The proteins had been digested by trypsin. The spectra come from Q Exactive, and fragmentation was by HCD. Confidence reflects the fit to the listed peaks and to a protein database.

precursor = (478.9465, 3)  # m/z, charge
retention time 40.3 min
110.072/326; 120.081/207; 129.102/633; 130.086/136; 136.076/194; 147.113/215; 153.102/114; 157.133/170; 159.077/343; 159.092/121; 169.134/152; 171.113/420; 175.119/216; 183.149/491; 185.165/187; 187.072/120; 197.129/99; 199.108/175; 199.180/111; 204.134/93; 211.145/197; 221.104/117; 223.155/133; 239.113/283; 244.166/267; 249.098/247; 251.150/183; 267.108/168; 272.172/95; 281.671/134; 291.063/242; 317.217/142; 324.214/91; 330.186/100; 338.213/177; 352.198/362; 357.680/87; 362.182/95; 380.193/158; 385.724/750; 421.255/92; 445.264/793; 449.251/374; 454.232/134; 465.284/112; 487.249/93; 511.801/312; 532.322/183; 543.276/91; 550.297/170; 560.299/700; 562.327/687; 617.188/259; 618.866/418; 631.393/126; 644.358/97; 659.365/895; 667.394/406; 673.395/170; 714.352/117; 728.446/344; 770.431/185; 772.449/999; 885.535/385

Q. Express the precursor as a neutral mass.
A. Taking the proton mass 1.00728 off the m/z and then multiplying by 3 gives 1433.818 Da.

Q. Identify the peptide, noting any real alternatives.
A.
- TPITHILVC[Carbamidomethyl]RPK	almost certain, 99%

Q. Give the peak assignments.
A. 110.072 H immonium; 129.102 y1-H2O; 130.086 y1-NH3; 147.113 y1; 171.113 a2; 183.149 internal PI-CO; 199.108 b2; 211.145 internal PI; 221.104 internal TH-H2O; 223.155 internal HI-CO; 239.113 internal TH; 244.166 y2; 251.150 internal HI; 330.186 y5 2+; 352.198 internal ITH; 445.264 y11 3+; 449.251 internal PITH; 465.284 internal ITHI; 511.801 y8 2+; 543.276 y4-NH3; 550.297 b5; 560.299 y4; 562.327 y9 2+; 618.866 y10 2+; 659.365 y5; 667.394 y11 2+; 772.449 y6; 885.535 y7